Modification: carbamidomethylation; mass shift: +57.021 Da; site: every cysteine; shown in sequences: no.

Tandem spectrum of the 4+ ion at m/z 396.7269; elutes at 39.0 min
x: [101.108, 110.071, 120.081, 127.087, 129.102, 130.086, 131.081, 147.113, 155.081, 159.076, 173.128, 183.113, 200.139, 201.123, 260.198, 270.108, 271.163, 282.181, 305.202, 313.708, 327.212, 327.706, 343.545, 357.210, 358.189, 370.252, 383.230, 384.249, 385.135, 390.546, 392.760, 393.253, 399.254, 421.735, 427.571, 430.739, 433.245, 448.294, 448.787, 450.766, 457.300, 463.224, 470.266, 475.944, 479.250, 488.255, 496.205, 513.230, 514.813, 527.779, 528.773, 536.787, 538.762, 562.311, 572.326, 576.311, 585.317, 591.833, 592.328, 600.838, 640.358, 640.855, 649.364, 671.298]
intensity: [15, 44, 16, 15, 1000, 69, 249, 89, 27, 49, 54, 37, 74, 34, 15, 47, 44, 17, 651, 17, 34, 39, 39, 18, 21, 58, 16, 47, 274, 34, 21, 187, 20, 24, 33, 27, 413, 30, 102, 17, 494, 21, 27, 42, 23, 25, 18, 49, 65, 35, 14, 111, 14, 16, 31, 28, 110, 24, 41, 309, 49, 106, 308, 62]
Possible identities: {"SAKPGDDVRERIIK": "99%"}
Elemental formula: C67H118N22O22
Calculated monoisotopic mass: 1582.8791 Da
Precursor error: -0.4 ppm
Matched intensity: 78%
Backbone bonds with an ion: 8 of 13
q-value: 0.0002
From protein: Succinyl-CoA:3-ketoacid coenzyme A transferase 1, mitochondrial (OXCT1, P55809)
Species: Homo sapiens
Neutral mass: 1582.878 Da
Stretches of unproven order: S1-A2, V8-I12
Interpreted peaks:
101.11: Imm-K
127.09: PG-CO internal
129.10: y1-H2O
130.09: y1-NH3
131.08: a2
147.11: y1
155.08: PG internal
159.08: b2
200.14: AK internal
260.20: y2
270.11: PGD internal
305.20: y7 3+
343.55: y8 3+
357.21: y12 4+
385.14: PGDD internal
399.25: y6-NH3 2+
433.25: y11 3+
448.29: y7-H2O 2+
448.79: y7-NH3 2+
457.30: y7 2+
475.94: y12 3+
514.81: y8 2+
572.33: y9 2+
591.83: y10-H2O 2+
592.33: y10-NH3 2+
600.84: y10 2+
640.36: y11-H2O 2+
640.86: y11-NH3 2+
649.36: y11 2+
671.30: b7

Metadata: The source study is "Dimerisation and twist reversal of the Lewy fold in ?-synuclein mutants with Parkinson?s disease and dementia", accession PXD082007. Sampled organism(s): Homo sapiens. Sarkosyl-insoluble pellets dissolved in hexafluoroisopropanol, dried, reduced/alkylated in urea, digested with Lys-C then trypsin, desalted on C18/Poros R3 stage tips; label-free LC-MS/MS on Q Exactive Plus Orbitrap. Digestion was done with trypsin. Fragmentation method: HCD.